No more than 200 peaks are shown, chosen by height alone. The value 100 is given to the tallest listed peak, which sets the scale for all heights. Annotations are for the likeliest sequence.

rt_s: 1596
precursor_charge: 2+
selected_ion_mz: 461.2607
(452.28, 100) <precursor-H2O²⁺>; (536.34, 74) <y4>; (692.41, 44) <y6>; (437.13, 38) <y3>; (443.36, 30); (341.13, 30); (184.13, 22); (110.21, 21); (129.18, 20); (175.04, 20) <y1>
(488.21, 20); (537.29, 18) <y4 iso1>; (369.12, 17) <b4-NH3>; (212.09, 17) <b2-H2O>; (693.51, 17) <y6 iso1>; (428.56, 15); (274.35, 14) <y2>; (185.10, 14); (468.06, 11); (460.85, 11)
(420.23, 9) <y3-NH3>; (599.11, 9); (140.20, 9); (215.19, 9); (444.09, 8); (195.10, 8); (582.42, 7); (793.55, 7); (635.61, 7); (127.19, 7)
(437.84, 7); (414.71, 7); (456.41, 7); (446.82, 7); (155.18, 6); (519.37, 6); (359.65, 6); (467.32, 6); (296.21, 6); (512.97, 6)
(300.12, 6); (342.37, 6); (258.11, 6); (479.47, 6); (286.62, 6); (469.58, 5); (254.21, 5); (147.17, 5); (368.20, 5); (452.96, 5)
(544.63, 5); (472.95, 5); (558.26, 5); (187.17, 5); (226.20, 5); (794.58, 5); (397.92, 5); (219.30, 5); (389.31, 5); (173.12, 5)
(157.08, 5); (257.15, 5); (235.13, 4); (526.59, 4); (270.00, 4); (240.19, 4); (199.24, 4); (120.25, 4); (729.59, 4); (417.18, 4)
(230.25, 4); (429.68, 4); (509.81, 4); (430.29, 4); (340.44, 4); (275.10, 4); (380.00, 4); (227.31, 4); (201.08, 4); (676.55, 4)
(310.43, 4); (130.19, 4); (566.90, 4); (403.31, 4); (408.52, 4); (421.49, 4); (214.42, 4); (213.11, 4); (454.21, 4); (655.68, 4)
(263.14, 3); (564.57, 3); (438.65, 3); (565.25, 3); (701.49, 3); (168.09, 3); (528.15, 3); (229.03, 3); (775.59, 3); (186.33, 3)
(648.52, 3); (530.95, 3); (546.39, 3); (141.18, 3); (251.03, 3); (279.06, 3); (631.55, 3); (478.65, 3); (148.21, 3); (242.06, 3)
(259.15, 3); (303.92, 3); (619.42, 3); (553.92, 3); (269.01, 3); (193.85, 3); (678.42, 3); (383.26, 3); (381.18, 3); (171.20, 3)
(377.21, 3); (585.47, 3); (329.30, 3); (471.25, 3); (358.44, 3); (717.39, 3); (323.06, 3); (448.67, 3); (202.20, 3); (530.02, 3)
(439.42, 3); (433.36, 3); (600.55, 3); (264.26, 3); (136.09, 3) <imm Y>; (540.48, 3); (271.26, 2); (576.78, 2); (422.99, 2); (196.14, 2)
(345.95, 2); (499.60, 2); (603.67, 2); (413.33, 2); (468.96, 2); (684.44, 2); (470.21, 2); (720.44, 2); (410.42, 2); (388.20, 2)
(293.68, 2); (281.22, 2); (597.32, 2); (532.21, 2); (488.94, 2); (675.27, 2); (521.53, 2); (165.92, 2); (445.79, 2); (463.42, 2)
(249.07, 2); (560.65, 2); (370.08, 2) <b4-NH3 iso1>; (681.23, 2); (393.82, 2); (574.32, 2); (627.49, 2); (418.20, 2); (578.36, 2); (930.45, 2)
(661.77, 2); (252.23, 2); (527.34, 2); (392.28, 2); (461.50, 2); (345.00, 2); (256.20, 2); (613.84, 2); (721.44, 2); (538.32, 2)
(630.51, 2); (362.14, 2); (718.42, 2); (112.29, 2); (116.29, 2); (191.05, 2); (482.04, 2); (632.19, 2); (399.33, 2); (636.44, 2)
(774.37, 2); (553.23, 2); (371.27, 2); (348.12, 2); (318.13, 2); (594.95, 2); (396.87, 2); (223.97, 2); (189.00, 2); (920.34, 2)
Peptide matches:
1) QTGVVYVR (99%)
Mods: none
Molecular formula: C41H68N12O12
Calculated mass: 920.5080 Da
Backbone bonds with an ion: 5 of 7
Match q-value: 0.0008
Neutral mass: 920.507 Da
Order taken from the database: Q1-T2, G3-V4

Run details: Source species: Methylorubrum extorquens PA1. Sample details: strain: PA1; material: bacterial cells. Protease for the digest: trypsin. Peptides were fragmented with HCD and the spectra were recorded on Orbitrap Fusion. Expect fragment mass errors of up to 0.5 m/z.